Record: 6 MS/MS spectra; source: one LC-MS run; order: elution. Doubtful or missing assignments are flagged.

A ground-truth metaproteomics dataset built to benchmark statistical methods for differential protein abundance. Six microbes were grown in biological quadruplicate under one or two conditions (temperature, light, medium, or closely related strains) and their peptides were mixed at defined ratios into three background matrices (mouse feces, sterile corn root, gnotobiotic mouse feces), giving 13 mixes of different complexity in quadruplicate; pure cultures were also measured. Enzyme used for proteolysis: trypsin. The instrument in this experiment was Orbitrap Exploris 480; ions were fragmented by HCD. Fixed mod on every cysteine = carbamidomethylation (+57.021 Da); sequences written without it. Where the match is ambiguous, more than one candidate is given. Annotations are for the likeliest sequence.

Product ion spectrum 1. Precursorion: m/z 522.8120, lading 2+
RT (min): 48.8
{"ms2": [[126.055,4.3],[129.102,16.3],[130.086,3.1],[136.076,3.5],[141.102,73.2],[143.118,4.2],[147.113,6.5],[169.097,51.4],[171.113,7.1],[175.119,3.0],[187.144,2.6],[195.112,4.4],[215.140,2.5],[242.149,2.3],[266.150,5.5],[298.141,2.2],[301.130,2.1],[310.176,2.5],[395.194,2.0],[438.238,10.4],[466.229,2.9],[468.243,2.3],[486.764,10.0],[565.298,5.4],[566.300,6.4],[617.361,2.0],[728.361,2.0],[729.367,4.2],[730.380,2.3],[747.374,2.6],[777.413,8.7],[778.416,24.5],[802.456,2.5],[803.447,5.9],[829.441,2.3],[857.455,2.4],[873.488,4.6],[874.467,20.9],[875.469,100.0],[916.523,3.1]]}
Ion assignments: y1+ +K (147.113) | y5+ (617.361) | y6+ +W (803.447) | y7+ +L (916.523) | y1-H2O+ (129.102) | y1-NH3+ (130.086)
Call: KLWTQLQK (fair)

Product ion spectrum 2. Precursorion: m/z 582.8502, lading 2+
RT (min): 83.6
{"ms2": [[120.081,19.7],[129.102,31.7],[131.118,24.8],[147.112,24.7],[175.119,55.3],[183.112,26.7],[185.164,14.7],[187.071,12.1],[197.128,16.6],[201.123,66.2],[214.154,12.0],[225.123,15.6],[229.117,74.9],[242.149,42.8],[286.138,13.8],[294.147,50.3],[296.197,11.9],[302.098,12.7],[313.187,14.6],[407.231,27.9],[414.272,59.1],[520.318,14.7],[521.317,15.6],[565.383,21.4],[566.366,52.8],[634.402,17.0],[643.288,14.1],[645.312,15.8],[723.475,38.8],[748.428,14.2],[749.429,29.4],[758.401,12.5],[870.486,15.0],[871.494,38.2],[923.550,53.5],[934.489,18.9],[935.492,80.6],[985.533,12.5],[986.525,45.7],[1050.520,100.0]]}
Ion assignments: y1+ +K (147.112) | y4+ +PGL (414.272) | y7+ +PLV (723.475) | y9+ +AE (923.550) | b2+ +IQ (242.149) | b3+ +A (313.187) | y1-H2O+ (129.102) | b2-NH3+ (225.123) | a2+ (214.154)
Call: IQAEPLVPGLK (good)
Chemical formula: C54H93N13O15; Cleavages seen: 5 of 10
Another precursor seems to contribute: IDGEDLLIM(ox)K/2 at m/z 581.80, with b2+ (229.117) | b3+ (286.138) | y2+ (294.147) | y3+ (407.231) | y4+ (520.318) | b6+ (643.288) | y6+ (748.428) | y8+ (934.489)

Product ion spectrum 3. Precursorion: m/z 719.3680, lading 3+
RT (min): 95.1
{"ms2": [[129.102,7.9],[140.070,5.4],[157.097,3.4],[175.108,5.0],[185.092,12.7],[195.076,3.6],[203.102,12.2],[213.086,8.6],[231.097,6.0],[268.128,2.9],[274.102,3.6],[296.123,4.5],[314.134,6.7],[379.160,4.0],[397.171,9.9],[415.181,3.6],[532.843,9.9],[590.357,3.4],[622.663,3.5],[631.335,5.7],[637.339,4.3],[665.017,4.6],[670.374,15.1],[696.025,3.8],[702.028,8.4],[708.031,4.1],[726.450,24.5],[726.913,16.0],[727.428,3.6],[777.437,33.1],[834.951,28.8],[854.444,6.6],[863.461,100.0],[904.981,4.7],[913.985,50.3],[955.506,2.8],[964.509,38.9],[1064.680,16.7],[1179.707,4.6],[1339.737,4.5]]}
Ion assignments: no assignments
Call: not identified

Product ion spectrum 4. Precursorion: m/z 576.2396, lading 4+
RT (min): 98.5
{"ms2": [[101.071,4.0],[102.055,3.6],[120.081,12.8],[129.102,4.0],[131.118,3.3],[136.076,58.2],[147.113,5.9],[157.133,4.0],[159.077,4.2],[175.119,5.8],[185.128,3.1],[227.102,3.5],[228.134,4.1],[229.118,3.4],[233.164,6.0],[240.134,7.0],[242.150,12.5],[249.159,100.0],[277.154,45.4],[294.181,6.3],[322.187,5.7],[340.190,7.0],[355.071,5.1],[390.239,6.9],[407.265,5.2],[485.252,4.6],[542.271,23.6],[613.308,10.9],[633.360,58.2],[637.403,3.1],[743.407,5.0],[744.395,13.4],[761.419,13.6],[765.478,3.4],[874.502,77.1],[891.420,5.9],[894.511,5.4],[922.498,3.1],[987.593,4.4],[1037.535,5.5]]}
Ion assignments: no assignments
Call: unassigned
Seems to contain ions of: YILQPEIFK/2 at m/z 575.83, with y1+ (147.113) | b2+ (277.154) | y2+ (294.181) | b3+ (390.239) | y3+ (407.265) | y5+ (633.360) | b6+ (744.395) | y6+ (761.419) | y7+ (874.502) | y8+ (987.593)

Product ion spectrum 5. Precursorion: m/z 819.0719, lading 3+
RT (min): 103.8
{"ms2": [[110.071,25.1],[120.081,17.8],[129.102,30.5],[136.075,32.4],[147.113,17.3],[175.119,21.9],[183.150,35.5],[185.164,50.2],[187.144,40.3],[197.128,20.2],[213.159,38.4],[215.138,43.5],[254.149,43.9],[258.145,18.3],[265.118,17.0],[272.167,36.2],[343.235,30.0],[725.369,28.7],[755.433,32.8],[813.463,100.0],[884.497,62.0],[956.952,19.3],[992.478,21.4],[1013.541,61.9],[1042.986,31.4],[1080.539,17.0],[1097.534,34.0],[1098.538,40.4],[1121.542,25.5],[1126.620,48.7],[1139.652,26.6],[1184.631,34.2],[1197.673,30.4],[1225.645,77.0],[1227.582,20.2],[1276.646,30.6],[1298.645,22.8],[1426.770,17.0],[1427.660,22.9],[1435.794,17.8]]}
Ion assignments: y1+ +R (175.119) | y2+ +P (272.167) | y16++ (956.952) | y17++ +A (992.478) | y18++ +T (1042.986) | b2+ +LT (215.138) | b2-H2O+ (197.128) | b3-H2O+ (254.149) | a2+ (187.144) | TGV internal (258.145) | immonium H (110.071)
Call: LTGVTANELTSLGCHTDLWNPR (fair) / LTGVATNELTSLGCHTDLWNPR (speculative)
Another precursor seems to contribute: LVAGTALEAPTPVFPR/2 at m/z 819.97, with b2+ (213.159) | y7+ (813.463) | y8+ (884.497) | y9+ (1013.541) | y10+ (1126.620) | y14+ (1426.770)

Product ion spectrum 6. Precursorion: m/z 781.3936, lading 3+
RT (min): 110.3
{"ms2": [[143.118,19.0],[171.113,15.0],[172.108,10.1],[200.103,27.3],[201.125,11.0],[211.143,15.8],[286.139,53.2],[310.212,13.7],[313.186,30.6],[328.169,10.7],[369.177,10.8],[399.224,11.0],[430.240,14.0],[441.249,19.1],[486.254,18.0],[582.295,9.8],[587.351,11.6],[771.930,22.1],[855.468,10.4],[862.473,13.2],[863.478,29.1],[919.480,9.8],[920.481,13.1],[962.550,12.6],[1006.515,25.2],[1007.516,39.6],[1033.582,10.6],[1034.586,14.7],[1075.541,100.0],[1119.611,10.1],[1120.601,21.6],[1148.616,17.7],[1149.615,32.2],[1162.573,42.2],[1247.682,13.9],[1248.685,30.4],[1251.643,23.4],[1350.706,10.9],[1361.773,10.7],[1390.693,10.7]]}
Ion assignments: no assignments
Call: no confident match
Seems to contain ions of: AVDLSPEDFAVIER/2 at m/z 780.90, with b2+ (171.113) | b3+ (286.139) | b4+ (399.224) | b5+ (486.254) | y5+ (587.351) | y9+ (1075.541) | y10+ (1162.573) | y12+ (1390.693)